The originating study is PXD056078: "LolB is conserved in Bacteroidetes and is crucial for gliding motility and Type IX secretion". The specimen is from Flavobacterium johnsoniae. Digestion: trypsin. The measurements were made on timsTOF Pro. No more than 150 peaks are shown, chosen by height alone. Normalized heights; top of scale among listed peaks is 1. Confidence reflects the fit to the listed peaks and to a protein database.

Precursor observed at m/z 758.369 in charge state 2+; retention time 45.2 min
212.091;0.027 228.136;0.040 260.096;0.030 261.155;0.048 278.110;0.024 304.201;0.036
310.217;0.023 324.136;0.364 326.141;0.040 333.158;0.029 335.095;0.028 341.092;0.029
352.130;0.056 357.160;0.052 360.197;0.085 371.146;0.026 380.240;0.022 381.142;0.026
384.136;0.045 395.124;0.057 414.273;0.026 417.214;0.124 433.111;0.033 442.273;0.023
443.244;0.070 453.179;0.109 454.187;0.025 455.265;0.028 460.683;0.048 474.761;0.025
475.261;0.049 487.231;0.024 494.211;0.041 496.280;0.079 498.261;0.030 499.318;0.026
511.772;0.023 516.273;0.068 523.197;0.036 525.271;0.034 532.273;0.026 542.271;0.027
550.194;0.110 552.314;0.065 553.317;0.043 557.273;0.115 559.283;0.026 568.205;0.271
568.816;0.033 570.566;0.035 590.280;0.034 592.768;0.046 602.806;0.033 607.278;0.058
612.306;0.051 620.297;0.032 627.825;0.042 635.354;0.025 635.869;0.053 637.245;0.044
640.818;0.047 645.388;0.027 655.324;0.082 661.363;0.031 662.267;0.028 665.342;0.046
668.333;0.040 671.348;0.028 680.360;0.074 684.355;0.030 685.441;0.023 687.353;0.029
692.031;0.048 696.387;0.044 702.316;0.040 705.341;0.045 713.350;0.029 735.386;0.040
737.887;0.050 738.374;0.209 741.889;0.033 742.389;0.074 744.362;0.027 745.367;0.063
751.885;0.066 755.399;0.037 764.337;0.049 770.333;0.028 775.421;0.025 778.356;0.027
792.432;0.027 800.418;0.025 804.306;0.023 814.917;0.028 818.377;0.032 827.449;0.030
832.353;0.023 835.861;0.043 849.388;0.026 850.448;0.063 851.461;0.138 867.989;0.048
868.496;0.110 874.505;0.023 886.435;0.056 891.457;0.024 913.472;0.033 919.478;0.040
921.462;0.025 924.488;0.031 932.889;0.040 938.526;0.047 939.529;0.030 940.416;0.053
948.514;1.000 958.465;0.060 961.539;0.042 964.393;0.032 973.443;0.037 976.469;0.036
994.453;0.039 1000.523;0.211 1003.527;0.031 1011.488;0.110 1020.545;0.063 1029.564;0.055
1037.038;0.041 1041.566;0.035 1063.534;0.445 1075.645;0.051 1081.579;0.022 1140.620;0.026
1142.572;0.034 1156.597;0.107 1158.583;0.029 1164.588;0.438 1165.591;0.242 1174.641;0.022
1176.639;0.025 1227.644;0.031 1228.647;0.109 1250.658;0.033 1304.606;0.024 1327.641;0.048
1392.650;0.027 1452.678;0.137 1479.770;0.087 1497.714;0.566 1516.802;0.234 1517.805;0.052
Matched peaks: a2 = 324.136 | b2 = 352.130 | b3 = 453.179 | y8 2+ = 474.761 | y9 2+ = 532.273 | b4-H2O = 550.194 | y4 = 552.314 | y4 M+1 = 553.317 | b4 = 568.205 | y11-H2O 2+ = 655.324 | y6 = 738.374 | b7 = 849.388 | y7 = 851.461 | y8 = 948.514 | b8 = 964.393 | y9 = 1063.534 | y10 = 1164.588 | y10 M+1 = 1165.591 | y11 = 1327.641
Possible identities:
- M[+57.0215]YTDPIADYLTR | about even
- [+57.0215]-MYTDPIADYLTR | less likely
Positional isomers that this scan does not fully resolve.
Source protein: Small ribosomal subunit protein uS8 (rpsH, A5FN07)